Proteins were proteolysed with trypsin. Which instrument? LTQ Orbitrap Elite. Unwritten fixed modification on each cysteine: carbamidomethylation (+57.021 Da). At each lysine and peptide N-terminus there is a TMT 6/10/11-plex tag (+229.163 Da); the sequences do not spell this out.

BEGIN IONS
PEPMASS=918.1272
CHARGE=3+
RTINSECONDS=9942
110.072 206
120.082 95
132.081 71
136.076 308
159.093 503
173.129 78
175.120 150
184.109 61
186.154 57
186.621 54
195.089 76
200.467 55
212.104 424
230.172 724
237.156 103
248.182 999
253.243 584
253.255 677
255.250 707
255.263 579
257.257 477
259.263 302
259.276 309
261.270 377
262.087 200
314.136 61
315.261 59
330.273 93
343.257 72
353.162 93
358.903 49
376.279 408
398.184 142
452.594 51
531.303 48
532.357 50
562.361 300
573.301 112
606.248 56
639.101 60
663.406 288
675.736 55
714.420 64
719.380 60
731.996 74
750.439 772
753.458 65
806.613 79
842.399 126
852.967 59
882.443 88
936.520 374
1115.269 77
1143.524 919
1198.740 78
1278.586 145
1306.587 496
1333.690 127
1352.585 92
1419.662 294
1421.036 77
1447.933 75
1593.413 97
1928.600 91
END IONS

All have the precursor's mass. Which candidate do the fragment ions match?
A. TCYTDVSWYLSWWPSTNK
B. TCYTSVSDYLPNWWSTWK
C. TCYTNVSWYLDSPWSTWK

It's B: TCYTSVSDYLPNWWSTWK. Matches among the b and y ions: 1 for A, 10 for B and 5 for C.

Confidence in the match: 0.99
Matched peaks: Imm-Y at 136.076; Imm-W at 159.093; tag ion at 230.172; y1 at 376.279; int PNW at 398.184; y2 at 562.361; y3 at 663.406; y4 at 750.439; b5 at 842.399; y5 at 936.520; b8 at 1143.524; a9 at 1278.586; b9 at 1306.587; y8 at 1333.690; b10 at 1419.662